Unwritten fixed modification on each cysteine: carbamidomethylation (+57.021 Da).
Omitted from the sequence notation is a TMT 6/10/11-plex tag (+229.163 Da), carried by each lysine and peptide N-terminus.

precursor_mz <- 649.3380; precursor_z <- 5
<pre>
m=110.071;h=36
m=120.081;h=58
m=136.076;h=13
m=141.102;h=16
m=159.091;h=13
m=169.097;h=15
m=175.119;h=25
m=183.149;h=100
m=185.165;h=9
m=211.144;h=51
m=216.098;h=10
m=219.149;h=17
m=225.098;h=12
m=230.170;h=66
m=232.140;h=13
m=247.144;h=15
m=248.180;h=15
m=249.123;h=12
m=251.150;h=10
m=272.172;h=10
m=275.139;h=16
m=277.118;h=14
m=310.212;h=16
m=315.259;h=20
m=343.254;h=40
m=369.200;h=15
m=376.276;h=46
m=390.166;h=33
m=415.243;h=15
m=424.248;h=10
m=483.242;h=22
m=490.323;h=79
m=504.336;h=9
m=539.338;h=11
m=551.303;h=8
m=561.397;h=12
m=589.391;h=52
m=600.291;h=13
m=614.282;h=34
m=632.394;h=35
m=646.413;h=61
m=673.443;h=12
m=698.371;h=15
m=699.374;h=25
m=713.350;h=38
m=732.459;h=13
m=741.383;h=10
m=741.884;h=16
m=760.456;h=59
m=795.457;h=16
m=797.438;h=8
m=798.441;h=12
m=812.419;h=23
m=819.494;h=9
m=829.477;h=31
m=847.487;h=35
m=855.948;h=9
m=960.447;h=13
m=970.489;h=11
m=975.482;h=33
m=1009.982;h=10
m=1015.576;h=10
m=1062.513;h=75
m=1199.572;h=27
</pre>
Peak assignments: 183.149 = internal PI-CO, 490.323 = b2, 1062.513 = y9, 230.170 = tag ion, 646.413 = b4, 760.456 = b5, 120.081 = immonium F, 589.391 = b3, 211.144 = internal PI, 343.254 = b1, 713.350 = y6, 110.071 = immonium H, 847.487 = b6, 614.282 = y5, 975.482 = y8, 829.477 = b6-H2O, 1199.572 = y10, 175.119 = y1, 812.419 = y7, 483.242 = y4, 315.259 = a1, 219.149 = internal FV-CO, 310.212 = internal PIV, 141.102 = internal PA-CO, 247.144 = internal FV, 369.200 = y3, 169.097 = internal PA, 277.118 = internal FE, 232.140 = y2, 732.459 = a5, 136.076 = immonium Y, 600.291 = y10++, 225.098 = internal HS, 561.397 = a3, 249.123 = internal FE-CO, 216.098 = internal NT, 1015.576 = b8, 251.150 = internal LH, 819.494 = a6
Interpretation: IFVGNSPAPIVFENTDLHSYVVMNHGR
Confidence: 0.99
Mods: only the fixed ones | Intensity explained: 76% | Backbone bonds with an ion: 17 of 26 | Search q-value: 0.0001 | Order not shown by the fragments: P7-A8, P9-L17

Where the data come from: The biological source of the sample is Sus scrofa domesticus. The sample: material: lung tissue; tmt mix: control and hydrogen sulfide inhalation lung samples; fraction: fraction 4. Peptides were generated by digestion with trypsin. The measurements used Orbitrap Fusion Lumos as the mass spectrometer and HCD for fragmentation.